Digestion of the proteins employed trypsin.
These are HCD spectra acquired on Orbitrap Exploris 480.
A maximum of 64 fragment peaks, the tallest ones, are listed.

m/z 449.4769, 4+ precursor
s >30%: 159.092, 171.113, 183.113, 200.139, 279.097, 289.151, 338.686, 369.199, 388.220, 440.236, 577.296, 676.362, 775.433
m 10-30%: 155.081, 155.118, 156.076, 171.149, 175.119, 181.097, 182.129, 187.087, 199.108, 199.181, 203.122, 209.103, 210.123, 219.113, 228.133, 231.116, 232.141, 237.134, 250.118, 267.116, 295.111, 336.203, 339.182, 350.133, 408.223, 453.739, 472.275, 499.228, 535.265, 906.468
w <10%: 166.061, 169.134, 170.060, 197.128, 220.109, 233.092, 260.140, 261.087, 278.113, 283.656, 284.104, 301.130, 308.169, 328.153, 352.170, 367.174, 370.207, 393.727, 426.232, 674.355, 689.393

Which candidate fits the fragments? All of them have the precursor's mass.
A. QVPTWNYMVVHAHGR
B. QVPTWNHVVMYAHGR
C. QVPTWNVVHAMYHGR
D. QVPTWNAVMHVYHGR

Chosen: A (QVPTWNYMVVHAHGR). Matched b and y ions by option: 15 for A, 7 for B, 6 for C and 6 for D.

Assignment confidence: 99%
Peak assignments: 159.09: imm(W), 169.13: int VP-CO, 171.11: int PT-CO, 175.12: y1, 181.10: int PT-H2O, 197.13: int VP, 199.11: int PT, 200.14: a2, 203.12: int MV-CO, 209.10: int HA, 210.12: b2-H2O, 228.13: b2, 231.12: int MV, 232.14: y2, 237.13: int VH, 250.12: int NY-CO, 267.12: int YM-CO, 278.11: int NY, 289.15: y5++, 295.11: int YM, 301.13: int WN, 308.17: int VHA, 336.20: int VVH, 338.69: y6++, 352.17: y3-NH3, 369.20: y3, 388.22: y7++, 408.22: b4-H2O, 426.23: b4, 440.24: y4, 453.74: y8++, 499.23: int PTWN, 535.27: y9++, 577.30: y5, 676.36: y6, 775.43: y7, 906.47: y8